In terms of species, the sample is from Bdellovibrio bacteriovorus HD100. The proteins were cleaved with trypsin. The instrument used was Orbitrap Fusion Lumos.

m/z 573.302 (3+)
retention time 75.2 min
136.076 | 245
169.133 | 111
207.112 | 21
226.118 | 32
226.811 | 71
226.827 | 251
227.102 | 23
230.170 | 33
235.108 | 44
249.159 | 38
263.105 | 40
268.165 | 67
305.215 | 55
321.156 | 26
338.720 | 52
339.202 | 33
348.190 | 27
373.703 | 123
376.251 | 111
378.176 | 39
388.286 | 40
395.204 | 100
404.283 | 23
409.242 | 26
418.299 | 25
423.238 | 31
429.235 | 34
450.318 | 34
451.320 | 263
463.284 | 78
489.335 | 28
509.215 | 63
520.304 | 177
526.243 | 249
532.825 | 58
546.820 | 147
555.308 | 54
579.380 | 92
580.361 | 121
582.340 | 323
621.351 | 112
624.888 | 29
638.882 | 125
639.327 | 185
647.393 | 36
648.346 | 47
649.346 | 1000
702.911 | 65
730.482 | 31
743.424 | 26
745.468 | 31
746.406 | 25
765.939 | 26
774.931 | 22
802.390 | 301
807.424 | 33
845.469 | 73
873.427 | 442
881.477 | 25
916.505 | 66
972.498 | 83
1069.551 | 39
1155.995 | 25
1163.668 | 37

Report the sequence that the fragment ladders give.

The neutral mass calculated from the precursor m/z 573.302 and charge 3+ is 1716.884 Da.

y series, reading in from the C-terminus, initial value water plus a proton (19.018):
y? 395.204: +376.186 = unidentified residues
y? 526.243: +131.039 = M
y? 639.327: +113.084 = L/I
y? 802.390: +163.063 = Y
y? 873.427: +71.037 = A
y? 972.498: +99.071 = V
y? 1069.551: +97.053 = P
From the end of the y ladder to the whole peptide (MH+): 648.34 = unidentified residues

The b series goes from the N-terminus, and its starting value is a proton (1.007):
b1 376.251: +375.244 = A with the terminal +304.21
b2 463.284: +87.033 = S
b3 520.304: +57.020 = G
b4 649.346: +129.042 = E
b5 746.406: +97.060 = P
b6 845.469: +99.063 = V
b7 916.505: +71.036 = A

These steps get as far as [TMTpro]-ASGEPVAYLM<gap 376.186>, leaving the gaps open. Mass does not tell L from I, so L stands for either.

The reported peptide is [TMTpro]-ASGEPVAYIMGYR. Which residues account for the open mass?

GYR weighs 376.186, for the gap of 376.186.
Total: 1716.883 Da calculated, 1716.884 Da from the precursor.

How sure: 0.99
Fragment ions:
Y immonium	136.076
int(AY-CO)	207.112
int(EP)	227.102
int(AY)	235.108
int(PVA)	268.165
whole tag	305.215
y2-NH3+	321.156
int(AYI)	348.190
b1+	376.251
y3-NH3+	378.176
y3+	395.204
b2+	463.284
y4-NH3+	509.215
b3+	520.304
y4+	526.243
a4+	621.351
y5+	639.327
b4+	649.346
b5+	746.406
y6+	802.390
b6+	845.469
y7+	873.427
b7+	916.505
y8+	972.498
y9+	1069.551